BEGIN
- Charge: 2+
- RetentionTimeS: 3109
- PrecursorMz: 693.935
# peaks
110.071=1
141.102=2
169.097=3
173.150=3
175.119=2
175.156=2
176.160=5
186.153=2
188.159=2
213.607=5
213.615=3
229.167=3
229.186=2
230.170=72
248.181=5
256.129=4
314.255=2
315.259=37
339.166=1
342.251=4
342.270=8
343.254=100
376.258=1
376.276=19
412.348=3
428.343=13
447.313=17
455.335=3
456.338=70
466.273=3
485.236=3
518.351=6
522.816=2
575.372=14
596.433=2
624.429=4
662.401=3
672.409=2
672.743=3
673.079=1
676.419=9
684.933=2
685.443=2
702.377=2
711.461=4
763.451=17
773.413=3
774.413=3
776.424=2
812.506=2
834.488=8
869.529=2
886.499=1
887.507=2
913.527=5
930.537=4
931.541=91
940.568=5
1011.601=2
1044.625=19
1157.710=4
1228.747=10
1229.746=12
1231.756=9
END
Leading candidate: (tmt)-LLQENLAK(tmt)
Conf.: 0.35
Could also be: (tmt)-LIQENLAK(tmt) [0.35]
Ions assigned (first sequence): whole tag (230.170), a1 (315.259), b1 (343.254), y1 (376.276), a2 (428.343), y2 (447.313), b2 (456.338), y6(2+) (466.273), int(LQEN) (485.236), y7(2+) (522.816), parent-H2O(2+) (684.933), y6-H2O (913.527), y6 (931.541), b6 (940.568), b7 (1011.601), y7 (1044.625)

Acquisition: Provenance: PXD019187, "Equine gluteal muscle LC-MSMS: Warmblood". Biological source: Equus caballus. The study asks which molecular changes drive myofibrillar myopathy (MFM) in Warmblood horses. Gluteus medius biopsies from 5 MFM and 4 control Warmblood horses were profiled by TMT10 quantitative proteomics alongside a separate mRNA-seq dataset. The proteins were cleaved with trypsin. Source instrument: Q Exactive HF.